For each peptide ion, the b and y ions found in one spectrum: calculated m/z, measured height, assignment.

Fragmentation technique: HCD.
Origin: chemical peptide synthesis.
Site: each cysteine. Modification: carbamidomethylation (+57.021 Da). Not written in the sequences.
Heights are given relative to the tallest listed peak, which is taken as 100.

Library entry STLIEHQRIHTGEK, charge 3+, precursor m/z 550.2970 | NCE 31
147.113 ... 10% "y1";
189.087 ... 21% "b2";
276.155 ... 1% "y2";
302.171 ... 7% "b3";
333.177 ... 4% "y3";
415.255 ... 2% "b4";
420.738 ... 2% "y7²⁺";
434.225 ... 8% "y4";
483.262 ... 2% "b8²⁺";
484.767 ... 6% "y8²⁺";
544.298 ... 18% "b5";
553.297 ... 27% "y9²⁺";
571.283 ... 5% "y5";
608.333 ... 2% "b10²⁺";
617.818 ... 53% "y10²⁺";
658.857 ... 2% "b11²⁺";
674.360 ... 92% "y11²⁺";
681.357 ... 3% "b6";
684.367 ... 1% "y6";
687.368 ... 1% "b12²⁺";
730.902 ... 100% "y12²⁺";
751.889 ... 10% "b13²⁺";
781.426 ... 8% "y13²⁺";
840.469 ... 2% "y7";
968.527 ... 2% "y8";
1105.586 ... 1% "y9"

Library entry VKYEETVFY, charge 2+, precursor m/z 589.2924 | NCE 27
182.081 ... 94% "y1";
228.171 ... 6% "b2";
329.150 ... 100% "y2";
375.687 ... 1% "b6²⁺";
391.234 ... 2% "b3";
425.221 ... 2% "b7²⁺";
428.218 ... 1% "y3";
498.755 ... 1% "b8²⁺";
520.277 ... 4% "b4";
529.266 ... 1% "y4";
649.319 ... 8% "b5";
658.308 ... 1% "y5";
750.367 ... 16% "b6";
849.435 ... 55% "b7";
996.504 ... 25% "b8";
1078.509 ... 1% "y8"

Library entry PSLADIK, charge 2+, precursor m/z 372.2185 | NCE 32
147.113 ... 91% "y1";
185.092 ... 40% "b2";
260.197 ... 100% "y2";
298.176 ... 13% "b3";
369.213 ... 5% "b4";
375.224 ... 10% "y3";
446.261 ... 18% "y4";
484.240 ... 31% "b5";
559.345 ... 24% "y5";
646.377 ... 58% "y6"

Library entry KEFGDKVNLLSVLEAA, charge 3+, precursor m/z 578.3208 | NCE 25
161.092 ... 32% "y2";
258.145 ... 1% "b2";
290.135 ... 4% "y3";
403.219 ... 1% "y4";
405.213 ... 1% "b3";
516.280 ... 1% "b9²⁺";
572.822 ... 4% "b10²⁺";
577.262 ... 2% "b5";
616.338 ... 5% "b11²⁺";
665.872 ... 43% "b12²⁺";
722.414 ... 45% "b13²⁺";
786.935 ... 100% "b14²⁺";
804.425 ... 1% "b7";
822.454 ... 15% "b15²⁺";
1031.552 ... 1% "b9";
1144.636 ... 2% "b10"

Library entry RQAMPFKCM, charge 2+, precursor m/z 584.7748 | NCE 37
150.058 ... 21% "y1";
285.167 ... 5% "b2";
310.089 ... 66% "y2";
356.204 ... 22% "b3";
438.184 ... 9% "y3";
487.245 ... 100% "b4";
510.249 ... 27% "b8²⁺";
585.252 ... 8% "y4";
731.366 ... 95% "b6";
859.461 ... 87% "b7"

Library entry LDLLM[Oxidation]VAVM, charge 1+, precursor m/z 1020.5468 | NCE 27
229.118 ... 3% "b2";
342.202 ... 33% "b3";
419.232 ... 2% "y4";
455.286 ... 22% "b4";
566.268 ... 11% "y5";
602.322 ... 66% "b5";
701.390 ... 59% "b6";
772.427 ... 100% "b7";
871.496 ... 43% "b8"

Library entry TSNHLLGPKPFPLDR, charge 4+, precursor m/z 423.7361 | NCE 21
175.119 ... 7% "y1";
189.087 ... 6% "b2";
202.119 ... 1% "y3²⁺";
220.598 ... 1% "b4²⁺";
250.645 ... 18% "y4²⁺";
277.140 ... 5% "b5²⁺";
290.146 ... 18% "y2";
323.855 ... 1% "y8³⁺";
333.682 ... 3% "b6²⁺";
349.198 ... 1% "b10³⁺";
362.193 ... 1% "b7²⁺";
372.706 ... 7% "y6²⁺";
398.221 ... 4% "b11³⁺";
403.230 ... 27% "y3";
418.252 ... 2% "y11³⁺";
430.572 ... 3% "b12³⁺";
436.753 ... 2% "y7²⁺";
440.189 ... 10% "b4";
463.938 ... 5% "y12³⁺";
474.767 ... 1% "b9²⁺";
485.279 ... 5% "y8²⁺";
500.283 ... 31% "y4";
501.953 ... 42% "y13³⁺";
513.790 ... 40% "y9²⁺";
523.293 ... 2% "b10²⁺";
530.963 ... 100% "y14³⁺";
553.273 ... 7% "b5";
570.332 ... 31% "y10²⁺";
596.827 ... 42% "b11²⁺";
626.874 ... 6% "y11²⁺";
645.354 ... 1% "b12²⁺";
647.351 ... 2% "y5";
666.357 ... 5% "b6";
695.404 ... 3% "y12²⁺";
723.378 ... 2% "b7";
744.404 ... 13% "y6"

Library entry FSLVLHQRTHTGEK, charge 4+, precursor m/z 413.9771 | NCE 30
147.113 ... 20% "y1";
235.108 ... 12% "b2";
276.155 ... 3% "y2";
286.145 ... 1% "y5²⁺";
333.177 ... 13% "y3";
348.192 ... 2% "b3";
365.188 ... 16% "y9³⁺";
402.883 ... 16% "y10³⁺";
414.720 ... 8% "y7²⁺";
434.225 ... 15% "y4";
435.906 ... 19% "y11³⁺";
447.260 ... 1% "b4";
473.600 ... 17% "y12³⁺";
478.749 ... 23% "y8²⁺";
502.611 ... 16% "y13³⁺";
541.809 ... 1% "b9²⁺";
547.279 ... 85% "y9²⁺";
571.283 ... 6% "y5";
603.821 ... 100% "y10²⁺";
653.355 ... 98% "y11²⁺";
672.331 ... 5% "y6";
689.373 ... 2% "b12²⁺";
709.897 ... 5% "y12²⁺";
828.432 ... 6% "y7";
956.491 ... 9% "y8";
1093.550 ... 2% "y9"

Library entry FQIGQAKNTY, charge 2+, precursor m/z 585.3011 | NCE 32
182.081 ... 9% "y1";
276.134 ... 100% "b2";
283.129 ... 7% "y2";
389.218 ... 6% "b3";
397.172 ... 2% "y3";
446.240 ... 2% "b4";
447.738 ... 1% "y8²⁺";
525.267 ... 15% "y4";
574.298 ... 1% "b5";
596.304 ... 14% "y5";
645.336 ... 2% "b6";
724.362 ... 4% "y6";
773.430 ... 1% "b7";
781.384 ... 33% "y7";
887.473 ... 4% "b8";
894.468 ... 37% "y8";
1022.527 ... 1% "y9"

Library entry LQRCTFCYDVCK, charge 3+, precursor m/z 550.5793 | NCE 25
136.075 ... 51% "Imm-Y";
147.113 ... 28% "y1";
242.150 ... 7% "b2";
307.143 ... 33% "y2";
330.168 ... 22% "b5²⁺";
403.703 ... 11% "b6²⁺";
406.212 ... 28% "y3";
422.670 ... 40% "y6²⁺";
483.718 ... 24% "b7²⁺";
521.239 ... 35% "y4";
622.763 ... 11% "b9²⁺";
659.329 ... 24% "b5";
684.302 ... 100% "y5";
704.794 ... 60% "y10²⁺";
768.823 ... 52% "y11²⁺";
806.398 ... 35% "b6";
844.333 ... 98% "y6";
991.401 ... 13% "y7"

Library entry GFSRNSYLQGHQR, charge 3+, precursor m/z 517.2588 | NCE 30
175.119 ... 14% "y1";
205.097 ... 3% "b2";
220.622 ... 16% "y3²⁺";
249.133 ... 12% "y4²⁺";
292.129 ... 3% "b3";
303.178 ... 14% "y2";
313.162 ... 9% "y5²⁺";
369.704 ... 8% "y6²⁺";
406.688 ... 10% "b7²⁺";
440.236 ... 22% "y3";
463.230 ... 7% "b8²⁺";
497.258 ... 100% "y4";
625.316 ... 86% "y5";
649.305 ... 25% "b6";
673.340 ... 41% "y11²⁺";
738.401 ... 32% "y6";
812.369 ... 72% "b7";
925.453 ... 39% "b8";
1053.511 ... 4% "b9";
1110.533 ... 7% "b10"